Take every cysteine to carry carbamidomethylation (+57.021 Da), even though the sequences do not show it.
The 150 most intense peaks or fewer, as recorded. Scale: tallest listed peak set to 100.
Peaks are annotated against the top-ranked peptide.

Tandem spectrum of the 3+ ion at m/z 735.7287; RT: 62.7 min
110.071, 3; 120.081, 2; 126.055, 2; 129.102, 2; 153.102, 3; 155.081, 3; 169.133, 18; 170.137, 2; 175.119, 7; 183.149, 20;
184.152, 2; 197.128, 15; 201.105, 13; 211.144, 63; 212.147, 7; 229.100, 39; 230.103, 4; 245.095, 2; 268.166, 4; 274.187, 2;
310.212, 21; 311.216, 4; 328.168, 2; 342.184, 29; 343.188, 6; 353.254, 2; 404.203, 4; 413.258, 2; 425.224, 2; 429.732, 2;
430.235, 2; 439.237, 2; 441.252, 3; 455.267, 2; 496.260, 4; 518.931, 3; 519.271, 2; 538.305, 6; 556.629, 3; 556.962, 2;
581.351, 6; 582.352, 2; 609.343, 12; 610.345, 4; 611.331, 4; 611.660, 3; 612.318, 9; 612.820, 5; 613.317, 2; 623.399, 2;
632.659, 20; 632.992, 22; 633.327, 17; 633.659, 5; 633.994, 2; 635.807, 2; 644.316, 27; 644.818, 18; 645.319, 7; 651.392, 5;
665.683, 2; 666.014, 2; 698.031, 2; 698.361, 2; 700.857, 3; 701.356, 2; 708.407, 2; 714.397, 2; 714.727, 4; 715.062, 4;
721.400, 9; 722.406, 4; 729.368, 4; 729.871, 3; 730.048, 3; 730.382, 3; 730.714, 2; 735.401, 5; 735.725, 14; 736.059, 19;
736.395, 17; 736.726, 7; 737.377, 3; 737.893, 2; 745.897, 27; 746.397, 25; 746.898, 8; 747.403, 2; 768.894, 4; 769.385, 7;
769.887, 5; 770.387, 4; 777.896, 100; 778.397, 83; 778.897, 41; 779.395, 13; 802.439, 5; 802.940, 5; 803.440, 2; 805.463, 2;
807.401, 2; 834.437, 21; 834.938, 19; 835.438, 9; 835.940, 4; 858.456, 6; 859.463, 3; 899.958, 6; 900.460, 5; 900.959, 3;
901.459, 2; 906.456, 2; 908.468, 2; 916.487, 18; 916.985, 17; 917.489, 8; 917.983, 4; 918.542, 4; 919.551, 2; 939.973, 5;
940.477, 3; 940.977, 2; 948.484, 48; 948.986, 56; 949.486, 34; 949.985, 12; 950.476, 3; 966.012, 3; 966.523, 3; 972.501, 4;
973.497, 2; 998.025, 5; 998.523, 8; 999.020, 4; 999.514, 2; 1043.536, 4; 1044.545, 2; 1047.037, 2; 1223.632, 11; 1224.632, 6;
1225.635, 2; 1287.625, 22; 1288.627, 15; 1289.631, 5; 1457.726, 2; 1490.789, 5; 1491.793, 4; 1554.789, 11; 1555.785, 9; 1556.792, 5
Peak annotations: y1 = 175.119, y2 = 274.187, y6 = 721.400, y7 = 858.456, y7++ = 429.732, y8 = 972.501, y9 = 1043.536, y11 = 1287.625, y11++ = 644.316, y12++ = 700.857, y13 = 1457.726, y13++ = 729.368, y14 = 1554.789, y14++ = 777.896, y15++ = 834.437, y16++ = 899.958, y17++ = 948.484, y17+++ = 632.659, y18++ = 998.025, y18+++ = 665.683, y19+++ = 698.031, b2 = 211.144, b3 = 310.212, b5 = 538.305, b6 = 651.392, b8 = 805.463, b9 = 918.542, y11-CH4SO = 1223.632, y11-CH4SO++ = 612.318, y11-NH3++ = 635.807, y14-CH4SO = 1490.789, y14-CH4SO++ = 745.897, y14-NH3++ = 769.385, y15-CH4SO++ = 802.439, y17-CH4SO++ = 916.487, y17-NH3++ = 939.973, y18-CH4SO++ = 966.012, a2 = 183.149, a6 = 623.399, precursor-CH4SO+++ = 714.397, precursor-NH3+++ = 730.048, precursor+++ = 735.725, int(PG) = 155.081, int(PV-CO) = 169.133, int(PV) = 197.128, int(PM-CO) = 201.105, int(PM) = 229.100, int(PM[Oxidation]) = 245.095, int(LPG) = 268.166, int(VPM) = 328.168, int(PML) = 342.184, int(PVPM) = 425.224, int(PMLP) = 439.237, int(VPML) = 441.252, int(PMLPG) = 496.260, int(PMLPGL) = 609.343, Imm-H = 110.071, int(PV-CO) iso1 = 170.137, a2 iso1 = 184.152, b2 iso1 = 212.147, int(PM) iso1 = 230.103, b3 iso1 = 311.216, int(PML) iso1 = 343.188, y7++ iso1 = 430.235, int(PMLPGL) iso1 = 610.345, y11-CH4SO++ iso1 = 612.820, y11-CH4SO++ iso2 = 613.317, y17+++ iso1 = 632.992, y17+++ iso2 = 633.327, y17+++ iso3 = 633.659, y11++ iso1 = 644.818, y11++ iso2 = 645.319, y18+++ iso1 = 666.014, y19+++ iso1 = 698.361, y12++ iso1 = 701.356, precursor-CH4SO+++ iso1 = 714.727, precursor-CH4SO+++ iso2 = 715.062, y6 iso1 = 722.406, y13++ iso1 = 729.871, precursor-NH3+++ iso1 = 730.382, precursor-NH3+++ iso2 = 730.714, precursor+++ iso1 = 736.059, precursor+++ iso2 = 736.395, precursor+++ iso3 = 736.726, y14-CH4SO++ iso1 = 746.397, y14-CH4SO++ iso2 = 746.898, y14-CH4SO++ iso3 = 747.403, y14-NH3++ iso1 = 769.887, y14-NH3++ iso2 = 770.387, y14++ iso1 = 778.397, y14++ iso2 = 778.897, y14++ iso3 = 779.395, y15-CH4SO++ iso1 = 802.940, y15-CH4SO++ iso2 = 803.440, y15++ iso1 = 834.938, y15++ iso2 = 835.438, y15++ iso3 = 835.940, y7 iso1 = 859.463, y16++ iso1 = 900.460, y16++ iso2 = 900.959, y16++ iso3 = 901.459, y17-CH4SO++ iso1 = 916.985, y17-CH4SO++ iso2 = 917.489, y17-CH4SO++ iso3 = 917.983, b9 iso1 = 919.551, y17-NH3++ iso1 = 940.477, y17-NH3++ iso2 = 940.977, y17++ iso1 = 948.986, y17++ iso2 = 949.486, y17++ iso3 = 949.985, y8 iso1 = 973.497, y18++ iso1 = 998.523, y18++ iso2 = 999.020, y18++ iso3 = 999.514, y9 iso1 = 1044.545, y11-CH4SO iso1 = 1224.632, y11-CH4SO iso2 = 1225.635, y11 iso1 = 1288.627, y11 iso2 = 1289.631, y14-CH4SO iso1 = 1491.793, y14 iso1 = 1555.785, y14 iso2 = 1556.792
Shortlist:
1. IPVPMLPGLPM[Oxidation]ANHGNYIVR - high
Modified residues: oxidation on M11
Elemental formula: C100H161N27O25S2
Theoretical neutral mass: 2204.1598 Da
Error: +2.0 ppm
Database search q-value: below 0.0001

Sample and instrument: The material is from Scophthalmus maximus. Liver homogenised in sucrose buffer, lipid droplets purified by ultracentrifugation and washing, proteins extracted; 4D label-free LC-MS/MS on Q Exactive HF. The sample: material: liver lipid droplets; time: 48 hours post-injection; treatment: PBS injection (control). Cleaved with trypsin. Fragmentation by HCD; spectra measured on Q Exactive HF.